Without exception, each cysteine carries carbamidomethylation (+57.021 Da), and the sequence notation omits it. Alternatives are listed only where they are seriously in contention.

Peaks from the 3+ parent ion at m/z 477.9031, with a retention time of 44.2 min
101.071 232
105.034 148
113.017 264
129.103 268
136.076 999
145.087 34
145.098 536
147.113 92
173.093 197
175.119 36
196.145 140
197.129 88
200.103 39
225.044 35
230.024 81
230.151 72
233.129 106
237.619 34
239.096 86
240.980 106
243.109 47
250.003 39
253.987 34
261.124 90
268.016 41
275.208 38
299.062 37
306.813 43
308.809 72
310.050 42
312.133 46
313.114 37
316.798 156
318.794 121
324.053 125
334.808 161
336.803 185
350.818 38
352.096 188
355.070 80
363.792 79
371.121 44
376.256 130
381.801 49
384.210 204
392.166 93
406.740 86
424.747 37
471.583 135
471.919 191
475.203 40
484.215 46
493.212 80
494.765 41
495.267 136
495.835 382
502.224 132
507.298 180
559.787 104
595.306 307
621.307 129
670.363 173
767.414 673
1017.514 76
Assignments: 101.07 = imm. Q | 129.10 = y1-H2O | 136.08 = imm. Y | 145.10 = a2 | 147.11 = y1 | 173.09 = b2 | 200.10 = internal-AQ | 230.15 = internal-TK | 233.13 = internal-YP-CO | 243.11 = internal-QN | 261.12 = internal-YP | 275.21 = y2 | 376.26 = y3 | 384.21 = y6 2+ | 392.17 = internal-PYM | 484.22 = b5-H2O | 493.21 = internal-PYMT | 502.22 = b5 | 507.30 = y4 | 621.31 = y10-H2O 2+ | 670.36 = y5 | 767.41 = y6 | 1017.51 = y8
Likeliest peptide: TAQNSYPYMTKK
Probability correct: 99%
Mods: none
Elemental formula: C63H98N16O20S
Order not fixed by the main ion series: T1-A2, Q3-N4

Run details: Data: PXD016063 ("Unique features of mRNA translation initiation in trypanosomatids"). The study's record names Leishmania tarentolae and Trypanosoma cruzi strain CL Brener. Proteolytic enzyme: trypsin. Tandem mass spectra were obtained on Q Exactive.